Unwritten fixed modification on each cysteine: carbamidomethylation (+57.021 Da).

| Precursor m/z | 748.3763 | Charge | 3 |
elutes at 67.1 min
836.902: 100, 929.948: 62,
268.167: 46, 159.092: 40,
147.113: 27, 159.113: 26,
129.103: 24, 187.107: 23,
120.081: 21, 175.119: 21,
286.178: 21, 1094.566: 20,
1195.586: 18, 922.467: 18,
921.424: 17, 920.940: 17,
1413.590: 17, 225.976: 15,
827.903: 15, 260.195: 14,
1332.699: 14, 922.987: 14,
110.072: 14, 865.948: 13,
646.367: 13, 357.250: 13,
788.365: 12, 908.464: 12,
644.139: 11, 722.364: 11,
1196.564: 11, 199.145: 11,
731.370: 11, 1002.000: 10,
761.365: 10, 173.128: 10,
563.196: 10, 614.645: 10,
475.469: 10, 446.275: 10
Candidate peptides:
- VSVVWPDQHTSVFDAEWLK (prob. 0.99)
PTMs: none
Precursor mass error: +0.5 ppm
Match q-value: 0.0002
Observed mass: 2242.107 Da
Peaks accounted for:
110.072 → imm(H)
120.081 → imm(F)
129.103 → y1-H2O
147.113 → y1
159.092 → imm(W)
159.113 → a2
187.107 → b2
199.145 → int. VV
260.195 → y2
268.167 → b3-H2O
286.178 → b3
446.275 → y3
646.367 → y5
788.365 → y13²⁺
827.903 → y14-H2O²⁺
836.902 → y14²⁺
908.464 → y7
920.940 → y15-H2O²⁺
921.424 → y15-NH3²⁺
929.948 → y15²⁺
1094.566 → y9
1195.586 → y10

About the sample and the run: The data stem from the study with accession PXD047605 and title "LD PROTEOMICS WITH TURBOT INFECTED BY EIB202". The sample comes from Scophthalmus maximus. Experimental condition: material: liver lipid droplets; time: 48 hours post-injection; treatment: PBS injection (control). Proteins were subjected to digestion with trypsin. MS instrument: Q Exactive HF | fragmentation: HCD.